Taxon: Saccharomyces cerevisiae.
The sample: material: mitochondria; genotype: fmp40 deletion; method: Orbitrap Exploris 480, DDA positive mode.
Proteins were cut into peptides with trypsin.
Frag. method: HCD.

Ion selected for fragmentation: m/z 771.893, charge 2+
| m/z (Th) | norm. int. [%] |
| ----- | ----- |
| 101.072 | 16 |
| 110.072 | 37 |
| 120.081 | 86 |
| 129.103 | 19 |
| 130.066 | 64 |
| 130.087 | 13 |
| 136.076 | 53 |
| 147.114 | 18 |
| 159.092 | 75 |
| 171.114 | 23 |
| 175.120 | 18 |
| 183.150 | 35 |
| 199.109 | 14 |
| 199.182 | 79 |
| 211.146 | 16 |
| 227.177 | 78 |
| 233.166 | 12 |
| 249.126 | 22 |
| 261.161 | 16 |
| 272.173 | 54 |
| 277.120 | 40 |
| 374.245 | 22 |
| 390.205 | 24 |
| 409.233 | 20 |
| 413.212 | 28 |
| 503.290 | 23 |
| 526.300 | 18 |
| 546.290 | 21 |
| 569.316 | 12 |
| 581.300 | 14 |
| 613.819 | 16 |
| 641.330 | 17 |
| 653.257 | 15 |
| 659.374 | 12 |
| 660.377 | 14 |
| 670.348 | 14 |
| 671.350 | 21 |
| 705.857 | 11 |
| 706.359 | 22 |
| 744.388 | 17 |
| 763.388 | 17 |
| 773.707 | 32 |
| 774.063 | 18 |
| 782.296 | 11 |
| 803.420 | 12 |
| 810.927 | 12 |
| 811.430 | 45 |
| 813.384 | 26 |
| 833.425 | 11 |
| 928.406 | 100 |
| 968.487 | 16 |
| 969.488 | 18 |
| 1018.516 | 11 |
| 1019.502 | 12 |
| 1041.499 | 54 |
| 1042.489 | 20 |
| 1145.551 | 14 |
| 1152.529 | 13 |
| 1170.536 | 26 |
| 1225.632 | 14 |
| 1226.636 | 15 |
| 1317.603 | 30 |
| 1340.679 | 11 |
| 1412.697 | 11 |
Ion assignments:
147.114  y1 +K
413.212  y3 +HE
526.300  y4 +L
641.330  y5 +D
813.384  y7 +GD
227.177  b2 +IL
374.245  b3 +F
503.290  b4 +E
129.103  y1-H2O
130.087  y1-NH3
1152.529  y10-NH3
1412.697  y12-NH3
706.359  y12-H2O 2+
199.182  a2
763.388  precursor-NH3 2+
390.205  int(LFE)
110.072  imm(H)
120.081  imm(F)
First choice: ILFEINGDDLHEK
Reliability: fairly confident
Modifications: none
Theoretical neutral mass: 1541.7726 Da
Explained intensity: 33%
Backbone bonds with an ion: 8 of 12
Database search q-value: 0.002
Protein match: Large ribosomal subunit protein uL16m (MRPL16, P38064)
Residues: 147-159
Order not fixed by the main ion series: I5-N6, G7-D8, H11-E12